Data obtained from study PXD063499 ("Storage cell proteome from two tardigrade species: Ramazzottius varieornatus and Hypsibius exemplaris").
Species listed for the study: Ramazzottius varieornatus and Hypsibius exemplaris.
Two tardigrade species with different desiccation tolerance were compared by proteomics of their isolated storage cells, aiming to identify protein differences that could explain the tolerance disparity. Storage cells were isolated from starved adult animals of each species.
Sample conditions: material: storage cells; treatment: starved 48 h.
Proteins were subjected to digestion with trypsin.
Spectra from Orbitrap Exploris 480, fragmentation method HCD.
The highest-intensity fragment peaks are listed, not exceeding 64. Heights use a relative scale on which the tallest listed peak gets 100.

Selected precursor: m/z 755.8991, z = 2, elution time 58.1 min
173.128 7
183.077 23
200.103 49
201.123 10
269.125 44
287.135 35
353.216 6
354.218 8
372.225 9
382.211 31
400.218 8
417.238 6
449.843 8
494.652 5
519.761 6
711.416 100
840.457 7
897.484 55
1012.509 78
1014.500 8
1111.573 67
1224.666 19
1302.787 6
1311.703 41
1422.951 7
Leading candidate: AQSIVDGEPSGPVVR, probability 0.99
PTMs: none
Elemental formula: C64H107N19O23
Monoisotopic mass: 1509.7787 Da
Error: +3.3 ppm
Bonds covered: 7 of 14
Observed mass: 1509.784 Da
Residues the ladder does not order: A1-Q2, P9-R15
Marked peaks: 173.128 (internal SI-CO), 183.077 (b2-NH3), 200.103 (b2), 201.123 (internal SI), 269.125 (b3-H2O), 287.135 (b3), 353.216 (internal GPVV), 372.225 (a4), 382.211 (b4-H2O), 400.218 (b4), 711.416 (y7), 840.457 (y8), 897.484 (y9), 1012.509 (y10), 1111.573 (y11), 1224.666 (y12), 1311.703 (y13)